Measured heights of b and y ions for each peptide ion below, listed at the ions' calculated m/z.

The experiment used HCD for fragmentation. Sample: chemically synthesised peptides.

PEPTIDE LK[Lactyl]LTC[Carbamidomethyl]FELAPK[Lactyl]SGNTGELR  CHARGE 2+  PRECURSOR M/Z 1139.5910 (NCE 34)
175.119   14 = y1+; 288.203   8 = y2+;
314.207   39 = b2+; 427.292   10 = b3+;
528.339   4 = b4+; 746.379   5 = y7+;
833.411   9 = y8+; 1130.580   100 = y10+;
1201.617   42 = y11+; 1314.701   18 = y12+;
1443.744   14 = y13+; 1590.812   11 = y14+

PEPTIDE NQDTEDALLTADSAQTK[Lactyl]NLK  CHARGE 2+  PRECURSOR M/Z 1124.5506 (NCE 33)
147.113   18 = y1+; 243.109   35 = b2+;
574.356   32 = y4+; 675.404   24 = y5+;
874.499   30 = y7+; 961.531   31 = y8+;
1076.558   42 = y9+; 1147.595   57 = y10+;
1248.643   100 = y11+; 1361.727   74 = y12+

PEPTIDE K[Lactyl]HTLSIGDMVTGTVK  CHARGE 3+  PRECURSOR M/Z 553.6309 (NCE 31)
147.113   41 = y1+; 246.181   4 = y2+;
302.687   1 = y6++; 320.177   3 = b5++;
338.182   31 = b2+; 347.229   4 = y3+;
404.250   9 = y4+; 439.230   5 = b3+;
462.743   13 = b8++; 505.298   64 = y5+;
528.263   12 = b9++; 552.314   14 = b4+;
554.289   100 = y11++; 577.797   1 = b10++;
604.366   36 = y6+; 639.346   31 = b5+;
707.356   8 = b13++; 735.407   21 = y7+;
752.430   1 = b6+; 756.890   1 = b14++;
809.452   3 = b7+; 850.434   21 = y8+;
907.455   16 = y9+; 924.479   28 = b8+;
1055.519   6 = b9+; 1107.571   1 = y11+;
1220.656   1 = y12+